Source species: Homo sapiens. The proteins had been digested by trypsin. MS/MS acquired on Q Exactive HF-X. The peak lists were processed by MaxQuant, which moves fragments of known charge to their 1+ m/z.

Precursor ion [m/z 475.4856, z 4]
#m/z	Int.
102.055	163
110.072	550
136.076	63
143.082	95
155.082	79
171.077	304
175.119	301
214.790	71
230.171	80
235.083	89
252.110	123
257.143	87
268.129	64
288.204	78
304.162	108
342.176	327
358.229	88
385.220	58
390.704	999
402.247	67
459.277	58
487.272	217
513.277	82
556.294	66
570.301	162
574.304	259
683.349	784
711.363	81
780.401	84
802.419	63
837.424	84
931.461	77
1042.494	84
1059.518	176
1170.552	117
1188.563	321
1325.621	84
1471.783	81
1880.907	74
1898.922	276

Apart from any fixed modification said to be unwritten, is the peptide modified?
Yes, it carries a TMT 6/10/11-plex tag on the N-terminus.

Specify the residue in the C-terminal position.
R, that is, arginine.

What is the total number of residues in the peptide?
Peptide length = 13 residues.

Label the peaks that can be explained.
* 102.06 = E immonium
* 110.07 = H immonium
* 175.12 = y1+
* 230.17 = tag ion
* 304.16 = y2+
* 358.23 = b1+
* 459.28 = a2+
* 487.27 = b2+
* 556.29 = b3-H2O+
* 574.30 = b3+
* 711.36 = b4+
* 802.42 = y6+
* 931.46 = y7+
* 1042.49 = y8-NH3+
* 1059.52 = y8+
* 1170.55 = y9-H2O+
* 1188.56 = y9+
* 1325.62 = y10+
* 1898.92 = p+

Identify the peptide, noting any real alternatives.
[TMT6plex]-QESHEQEVNREER
Posterior probability: 99%

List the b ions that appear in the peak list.
b1, b2, b3 and b4.

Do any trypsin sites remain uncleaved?
1: after R10.

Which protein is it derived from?
Apolipoprotein B receptor (APOBR, Q0VD83), residues 160 to 172.

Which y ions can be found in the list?
y1, y2, y6, y7, y8, y9 and y10.